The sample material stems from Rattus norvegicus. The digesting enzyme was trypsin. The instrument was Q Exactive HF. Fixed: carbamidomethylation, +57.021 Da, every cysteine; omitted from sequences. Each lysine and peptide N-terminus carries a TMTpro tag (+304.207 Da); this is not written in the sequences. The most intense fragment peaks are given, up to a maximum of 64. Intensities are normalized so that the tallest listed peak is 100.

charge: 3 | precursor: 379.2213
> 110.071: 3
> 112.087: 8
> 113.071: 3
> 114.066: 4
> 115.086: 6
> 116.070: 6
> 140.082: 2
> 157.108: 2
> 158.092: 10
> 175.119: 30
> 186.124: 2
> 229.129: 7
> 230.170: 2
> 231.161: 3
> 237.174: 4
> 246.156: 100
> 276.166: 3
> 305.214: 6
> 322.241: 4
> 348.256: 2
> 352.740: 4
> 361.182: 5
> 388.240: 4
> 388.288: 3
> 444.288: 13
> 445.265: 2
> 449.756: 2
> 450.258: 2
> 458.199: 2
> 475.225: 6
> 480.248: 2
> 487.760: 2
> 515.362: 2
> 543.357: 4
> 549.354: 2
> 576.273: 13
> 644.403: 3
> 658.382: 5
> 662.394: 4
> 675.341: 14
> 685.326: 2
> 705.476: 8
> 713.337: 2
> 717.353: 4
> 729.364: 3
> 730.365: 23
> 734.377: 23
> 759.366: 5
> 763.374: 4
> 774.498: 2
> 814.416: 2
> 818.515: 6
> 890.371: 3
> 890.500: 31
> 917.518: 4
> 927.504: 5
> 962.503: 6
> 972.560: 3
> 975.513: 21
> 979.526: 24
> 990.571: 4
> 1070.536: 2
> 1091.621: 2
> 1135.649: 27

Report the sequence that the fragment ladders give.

The 3+ precursor ion, m/z 379.2213, has neutral mass 1134.642 Da.

Reading the y ions from the C-terminus, with water plus a proton (19.018) as the start:
y1 175.119: +156.101 = R
y2 246.156: +71.037 = A
y3 361.182: +115.026 = D
y4 475.225: +114.043 = N
y5 576.273: +101.048 = T
y6 675.341: +99.068 = V
From the end of the y ladder to the whole peptide (MH+): 460.31 = R with the terminal +304.21

RVTNDAR is the matched peptide, and its calculated mass is 1134.643 Da.

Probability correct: 0.99
Peak annotations: 112.087 [imm(R-NH3)] | 157.108 [y1-H2O] | 158.092 [y1-NH3] | 175.119 [y1] | 229.129 [y2-NH3] | 231.161 [b1++] | 246.156 [y2] | 305.214 [whole tag] | 361.182 [y3] | 388.240 [b4++] | 458.199 [y4-NH3] | 475.225 [y4] | 543.357 [b2-NH3] | 576.273 [y5] | 644.403 [b3-NH3] | 675.341 [y6] | 890.500 [b5] | 1135.649 [prec]